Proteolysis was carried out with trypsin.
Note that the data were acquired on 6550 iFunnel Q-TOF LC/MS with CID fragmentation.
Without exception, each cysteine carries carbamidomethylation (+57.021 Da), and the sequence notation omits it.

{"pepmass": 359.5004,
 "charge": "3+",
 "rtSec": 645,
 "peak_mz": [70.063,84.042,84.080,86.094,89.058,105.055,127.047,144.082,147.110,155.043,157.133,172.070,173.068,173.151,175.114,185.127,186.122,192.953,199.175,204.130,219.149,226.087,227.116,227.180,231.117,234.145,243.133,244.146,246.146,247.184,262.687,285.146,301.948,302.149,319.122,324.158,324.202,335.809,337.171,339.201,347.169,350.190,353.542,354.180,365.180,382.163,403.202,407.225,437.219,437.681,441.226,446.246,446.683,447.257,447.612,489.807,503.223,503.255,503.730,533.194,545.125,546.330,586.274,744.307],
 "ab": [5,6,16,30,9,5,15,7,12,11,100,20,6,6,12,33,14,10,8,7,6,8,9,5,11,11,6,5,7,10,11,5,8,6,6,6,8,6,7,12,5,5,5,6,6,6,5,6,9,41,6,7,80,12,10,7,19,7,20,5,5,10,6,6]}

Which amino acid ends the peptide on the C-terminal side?
K = lysine.

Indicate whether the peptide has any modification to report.
The answer is no.

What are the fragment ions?
157.133 = a2, 446.683 = y7^2+, 437.681 = y7-H2O^2+, 185.127 = b2, 86.094 = Imm-L/I, 503.223 = y8^2+, 84.080 = Imm-K-NH3, 147.110 = y1, 234.145 = y2, 382.163 = y6^2+, 243.133 = internal-LE, 365.180 = y3, 84.042 = Imm-E-H2O, 302.149 = y5^2+, 586.274 = y5-NH3, 347.169 = y3-H2O

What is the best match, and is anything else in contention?
ALECTHMSK (prob. 99%)

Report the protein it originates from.
Arginine/serine-rich-splicing factor RSP31 (L484_023468, W9S2E8, Morus notabilis), residues 141 to 149.

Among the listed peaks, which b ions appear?
b2.